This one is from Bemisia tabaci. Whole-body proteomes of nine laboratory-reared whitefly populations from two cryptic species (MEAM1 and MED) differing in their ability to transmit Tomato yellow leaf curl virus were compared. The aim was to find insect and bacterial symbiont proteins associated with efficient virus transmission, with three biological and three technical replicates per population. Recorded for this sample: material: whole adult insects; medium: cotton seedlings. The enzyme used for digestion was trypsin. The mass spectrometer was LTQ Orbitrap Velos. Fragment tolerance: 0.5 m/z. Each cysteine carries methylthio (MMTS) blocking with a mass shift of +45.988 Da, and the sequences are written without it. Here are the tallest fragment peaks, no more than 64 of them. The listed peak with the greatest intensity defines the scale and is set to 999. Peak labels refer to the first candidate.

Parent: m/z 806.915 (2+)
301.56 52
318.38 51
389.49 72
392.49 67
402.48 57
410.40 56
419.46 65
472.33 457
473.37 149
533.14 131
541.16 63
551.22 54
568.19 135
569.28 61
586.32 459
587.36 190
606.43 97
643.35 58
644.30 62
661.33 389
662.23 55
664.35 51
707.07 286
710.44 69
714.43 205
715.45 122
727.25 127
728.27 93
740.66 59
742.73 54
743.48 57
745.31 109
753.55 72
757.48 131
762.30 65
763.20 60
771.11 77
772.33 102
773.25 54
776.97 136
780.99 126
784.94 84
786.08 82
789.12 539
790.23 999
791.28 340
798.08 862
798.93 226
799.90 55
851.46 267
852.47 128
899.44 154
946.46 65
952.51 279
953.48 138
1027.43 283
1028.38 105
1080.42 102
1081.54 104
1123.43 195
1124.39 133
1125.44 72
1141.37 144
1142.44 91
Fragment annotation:
* 798.08 = precursor-H2O(2+)
* 586.32 = y5
* 472.33 = y4
* 661.33 = b6
* 707.07 = y12(2+)
* 1027.43 = b9
* 952.51 = y8
* 851.46 = y7
* 714.43 = y6
* 1123.43 = b10-H2O
* 587.36 = y5 isotope
* 899.44 = b8
* 473.37 = y4 isotope
* 953.48 = y8 isotope
* 1124.39 = b10-H2O isotope
* 757.48 = y13(2+)
* 533.14 = b5
* 852.47 = y7 isotope
* 715.45 = y6 isotope
* 745.31 = b7-NH3
* 1028.38 = b9 isotope
* 606.43 = y10(2+)
* 762.30 = b7
* 644.30 = b6-NH3
* 643.35 = b6-H2O
* 662.23 = b6 isotope
Candidate: VTSNMQTHKNPSLR [99%]
Formula: C66H113N23O22S | Monoisotopic mass: 1611.8151 Da | Bonds covered: 9 of 13 | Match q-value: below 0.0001 | Organism: Bemisia tabaci | Observed mass: 1611.815 Da